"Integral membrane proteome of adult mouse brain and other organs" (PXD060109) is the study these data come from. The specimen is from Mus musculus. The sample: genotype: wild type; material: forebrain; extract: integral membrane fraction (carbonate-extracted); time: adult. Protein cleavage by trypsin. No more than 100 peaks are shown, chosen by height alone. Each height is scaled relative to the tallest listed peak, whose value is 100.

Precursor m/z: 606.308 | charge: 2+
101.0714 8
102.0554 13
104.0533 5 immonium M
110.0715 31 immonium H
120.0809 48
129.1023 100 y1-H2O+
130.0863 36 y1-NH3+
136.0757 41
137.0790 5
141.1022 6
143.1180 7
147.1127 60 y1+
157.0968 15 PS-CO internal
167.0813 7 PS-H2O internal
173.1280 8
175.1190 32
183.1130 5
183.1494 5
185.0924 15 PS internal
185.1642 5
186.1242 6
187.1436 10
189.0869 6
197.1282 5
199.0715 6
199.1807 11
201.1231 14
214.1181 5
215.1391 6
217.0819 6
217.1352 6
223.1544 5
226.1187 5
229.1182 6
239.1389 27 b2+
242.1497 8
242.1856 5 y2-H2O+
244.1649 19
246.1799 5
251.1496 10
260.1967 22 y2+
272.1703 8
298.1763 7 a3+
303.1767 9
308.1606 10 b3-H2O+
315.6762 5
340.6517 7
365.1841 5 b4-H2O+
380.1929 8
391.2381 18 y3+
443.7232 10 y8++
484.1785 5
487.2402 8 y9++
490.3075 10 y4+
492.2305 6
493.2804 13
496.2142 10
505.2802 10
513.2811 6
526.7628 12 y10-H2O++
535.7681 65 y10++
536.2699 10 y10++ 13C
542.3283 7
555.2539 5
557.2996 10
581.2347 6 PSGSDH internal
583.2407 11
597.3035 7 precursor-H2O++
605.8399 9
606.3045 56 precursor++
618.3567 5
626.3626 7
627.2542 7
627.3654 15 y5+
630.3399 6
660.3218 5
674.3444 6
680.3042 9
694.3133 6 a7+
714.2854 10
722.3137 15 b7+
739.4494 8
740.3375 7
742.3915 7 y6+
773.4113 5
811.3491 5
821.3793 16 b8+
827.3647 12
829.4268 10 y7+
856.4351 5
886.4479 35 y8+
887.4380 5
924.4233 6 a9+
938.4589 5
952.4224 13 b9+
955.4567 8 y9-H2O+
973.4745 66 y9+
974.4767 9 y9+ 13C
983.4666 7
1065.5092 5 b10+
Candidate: [Formyl]-LPSGSDHVMLK, moderate